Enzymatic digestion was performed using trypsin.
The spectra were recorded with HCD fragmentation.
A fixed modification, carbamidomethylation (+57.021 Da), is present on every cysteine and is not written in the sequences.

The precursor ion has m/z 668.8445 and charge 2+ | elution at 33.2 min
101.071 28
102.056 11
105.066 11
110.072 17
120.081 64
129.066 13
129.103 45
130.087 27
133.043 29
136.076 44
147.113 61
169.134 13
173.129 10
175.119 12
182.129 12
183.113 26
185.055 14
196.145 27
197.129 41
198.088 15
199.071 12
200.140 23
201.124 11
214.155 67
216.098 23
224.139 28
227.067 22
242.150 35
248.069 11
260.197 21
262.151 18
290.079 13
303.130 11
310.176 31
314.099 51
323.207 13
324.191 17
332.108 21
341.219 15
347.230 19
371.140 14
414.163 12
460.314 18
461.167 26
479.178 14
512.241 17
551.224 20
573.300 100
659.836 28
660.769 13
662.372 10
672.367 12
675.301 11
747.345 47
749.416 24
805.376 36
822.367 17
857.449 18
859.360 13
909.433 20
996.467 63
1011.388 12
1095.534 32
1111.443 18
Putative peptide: QLVSCSSDLSIK
Match confidence: secure, 99%
Mods: only the fixed ones
Molecular formula: C55H97N15O21S
Theoretical neutral mass: 1335.6704 Da
Backbone bonds with an ion: 8 of 11
Neutral mass: 1335.674 Da
Explained peaks: 214.155 a2, 996.467 y9, 147.113 y1, 129.103 y1-H2O, 242.150 b2, 1095.534 y10, 133.043 immonium C(cam), 224.139 b2-H2O, 101.071 a1, 659.836 precursor-H2O^2+, 130.087 y1-NH3, 260.197 y2, 909.433 y8, 347.230 y3, 460.314 y4, 324.191 b3-NH3, 341.219 b3, 323.207 b3-H2O, 859.360 b8-H2O, 662.372 y6